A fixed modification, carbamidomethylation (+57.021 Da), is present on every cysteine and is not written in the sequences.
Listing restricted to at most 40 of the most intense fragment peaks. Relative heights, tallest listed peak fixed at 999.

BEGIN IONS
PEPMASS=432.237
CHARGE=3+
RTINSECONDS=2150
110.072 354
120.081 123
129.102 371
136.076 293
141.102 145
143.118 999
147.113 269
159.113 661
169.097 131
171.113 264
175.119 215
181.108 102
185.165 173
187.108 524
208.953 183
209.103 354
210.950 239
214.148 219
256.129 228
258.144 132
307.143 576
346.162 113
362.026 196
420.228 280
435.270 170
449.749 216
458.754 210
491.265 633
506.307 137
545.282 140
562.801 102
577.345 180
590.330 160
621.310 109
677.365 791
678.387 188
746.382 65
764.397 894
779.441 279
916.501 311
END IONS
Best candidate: AVAHHTTAAFIR
Probability correct: 0.99
Modifications: none
Elemental formula: C58H91N19O15
Theoretical neutral mass: 1293.6942 Da
From protein: 26S proteasome regulatory subunit 6B (Psmc4, P54775)
Measured neutral mass: 1293.689 Da
Order not fixed by the main ion series: A1-V2, A3-H4, F10-I11
Peak identities: immonium H 110.07 | immonium F 120.08 | a2 143.12 | b2 171.11 | y1 175.12 | int AHH 346.16 | y3 435.27 | y8-H2O^2 449.75 | y8^2 458.75 | y4 506.31 | y10^2 562.80 | y5 577.35 | y6 678.39 | y7 779.44 | y8 916.50

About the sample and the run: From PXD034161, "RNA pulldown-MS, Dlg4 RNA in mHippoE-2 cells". Derived from Mus musculus. Experimental condition: strain: mHippoE-2; material: hippocampal cell line lysate; extract: RNA pulldown, streptavidin-agarose, biotin elution. enzyme=trypsin. Analysis was carried out on Q Exactive HF.